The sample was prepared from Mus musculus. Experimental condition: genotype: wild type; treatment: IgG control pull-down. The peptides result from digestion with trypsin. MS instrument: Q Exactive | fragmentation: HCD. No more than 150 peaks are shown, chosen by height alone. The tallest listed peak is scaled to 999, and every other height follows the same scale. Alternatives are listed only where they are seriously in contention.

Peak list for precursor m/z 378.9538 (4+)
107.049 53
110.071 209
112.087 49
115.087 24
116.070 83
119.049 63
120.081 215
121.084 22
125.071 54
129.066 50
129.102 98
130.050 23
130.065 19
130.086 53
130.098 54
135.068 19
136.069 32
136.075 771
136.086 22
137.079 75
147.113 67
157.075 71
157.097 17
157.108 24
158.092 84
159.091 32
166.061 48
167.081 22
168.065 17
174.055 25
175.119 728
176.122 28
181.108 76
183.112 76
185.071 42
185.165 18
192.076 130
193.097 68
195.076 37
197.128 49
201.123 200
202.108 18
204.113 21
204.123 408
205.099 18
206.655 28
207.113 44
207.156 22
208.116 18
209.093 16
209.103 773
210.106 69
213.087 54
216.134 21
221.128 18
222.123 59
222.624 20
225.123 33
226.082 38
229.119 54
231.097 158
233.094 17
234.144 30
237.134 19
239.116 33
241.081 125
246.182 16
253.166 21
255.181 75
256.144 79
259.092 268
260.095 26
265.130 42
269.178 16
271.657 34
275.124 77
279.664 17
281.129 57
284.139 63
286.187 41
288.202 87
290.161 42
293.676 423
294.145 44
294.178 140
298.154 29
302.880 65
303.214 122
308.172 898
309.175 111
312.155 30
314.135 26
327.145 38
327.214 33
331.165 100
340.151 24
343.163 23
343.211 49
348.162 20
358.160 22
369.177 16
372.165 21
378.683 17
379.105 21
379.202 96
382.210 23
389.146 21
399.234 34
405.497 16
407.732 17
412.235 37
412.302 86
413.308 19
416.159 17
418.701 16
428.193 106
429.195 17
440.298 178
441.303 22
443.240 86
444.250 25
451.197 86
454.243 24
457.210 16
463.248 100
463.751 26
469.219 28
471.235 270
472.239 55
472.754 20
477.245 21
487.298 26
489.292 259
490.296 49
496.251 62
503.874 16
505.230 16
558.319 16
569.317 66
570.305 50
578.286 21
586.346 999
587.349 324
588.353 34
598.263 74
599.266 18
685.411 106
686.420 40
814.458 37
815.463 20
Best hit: AHVYVEEVPWKR 99%
Intensity explained: 65%
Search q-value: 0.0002
Protein match: Uricase (Uox, P25688)
Organism: Mus musculus
Precursor neutral mass: 1511.786 Da
Residues the ladder does not order: A1-H2
Peak labels:
mz,ion
175.119,y1 +R
303.214,y2 +K
489.292,y3 +W
586.346,y4 +P
293.676,y4^2
685.411,y5 +V
343.211,y5^2
814.458,y6 +E
407.732,y6^2
209.103,b2 +AH
308.172,b3 +V
471.235,b4 +Y
570.305,b5 +V
157.108,y1-H2O
158.092,y1-NH3
286.187,y2-NH3
569.317,y4-NH3
463.248,y7-H2O^2
290.161,b3-H2O
181.108,a2
443.240,a4
197.128,internal-VP
201.123,internal-VE-CO
229.119,internal-VE
231.097,internal-EE-CO
237.134,internal-HV
241.081,internal-EE-H2O
256.144,internal-PW-CO
259.092,internal-EE
284.139,internal-PW
340.151,internal-VEE-H2O
358.160,internal-VEE
412.235,internal-PWK
110.071,H immonium
112.087,R-NH3 immonium
136.075,Y immonium
159.091,W immonium
137.079,Y immonium iso1
176.122,y1 iso1
210.106,b2 iso1
260.095,internal-EE iso1
294.178,y4^2 iso1
309.175,b3 iso1
463.751,y7-H2O^2 iso1
472.239,b4 iso1
490.296,y3 iso1
587.349,y4 iso1
588.353,y4 iso2
686.420,y5 iso1
815.463,y6 iso1